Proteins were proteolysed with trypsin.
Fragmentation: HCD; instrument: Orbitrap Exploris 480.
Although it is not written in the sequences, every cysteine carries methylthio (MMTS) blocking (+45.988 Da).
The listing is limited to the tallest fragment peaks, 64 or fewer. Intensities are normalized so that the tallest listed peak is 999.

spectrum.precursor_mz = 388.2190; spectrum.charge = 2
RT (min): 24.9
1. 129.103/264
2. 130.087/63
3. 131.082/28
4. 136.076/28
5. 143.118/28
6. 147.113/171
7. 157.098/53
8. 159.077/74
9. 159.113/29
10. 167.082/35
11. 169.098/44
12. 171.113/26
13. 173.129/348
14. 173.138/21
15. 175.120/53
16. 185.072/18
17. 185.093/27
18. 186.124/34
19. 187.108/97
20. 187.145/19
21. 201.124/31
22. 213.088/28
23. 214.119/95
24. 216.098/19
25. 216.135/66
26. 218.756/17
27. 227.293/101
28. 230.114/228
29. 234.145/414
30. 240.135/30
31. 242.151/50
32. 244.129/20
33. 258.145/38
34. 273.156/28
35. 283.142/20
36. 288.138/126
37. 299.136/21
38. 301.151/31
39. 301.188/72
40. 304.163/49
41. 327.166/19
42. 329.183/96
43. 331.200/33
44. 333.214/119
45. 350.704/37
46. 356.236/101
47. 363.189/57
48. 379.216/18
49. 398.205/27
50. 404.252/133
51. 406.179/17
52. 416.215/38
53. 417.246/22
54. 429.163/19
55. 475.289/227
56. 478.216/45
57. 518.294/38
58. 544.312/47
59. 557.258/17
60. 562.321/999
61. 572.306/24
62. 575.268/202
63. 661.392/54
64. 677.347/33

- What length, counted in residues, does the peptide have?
  Peptide length = 9 residues.

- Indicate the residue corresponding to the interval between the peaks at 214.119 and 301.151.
  The residue mass of serine (S) is 87.032, which matches the gap of 87.032.

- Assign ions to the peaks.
  y1 +K = 147.113, y2 +S = 234.145, y3 +V = 333.214, y4 +A = 404.252, y5 +A = 475.289, y6 +S = 562.321, y7 +V = 661.392, y7++ = 331.200, b3 +GGV = 214.119, b4 +S = 301.151, y1-H2O = 129.103, y1-NH3 = 130.087, y2-H2O = 216.135, y6-H2O = 544.312, y8-H2O++ = 350.704, b4-H2O = 283.142, a3 = 186.124, a4 = 273.156, parent-H2O++ = 379.216, int(SA-CO) = 131.082, int(AV-CO) = 143.118, int(GV) = 157.098, int(SA) = 159.077, int(VS-CO) = 159.113, int(VS-H2O) = 169.098, int(AV) = 171.113, int(VS) = 187.108, int(SAA) = 230.114, int(VSA-H2O) = 240.135, int(AAV) = 242.151, int(GVS) = 244.129, int(VSA) = 258.145, int(VSAA) = 329.183

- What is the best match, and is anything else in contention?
  GGVSAAVSK [confident, 99%]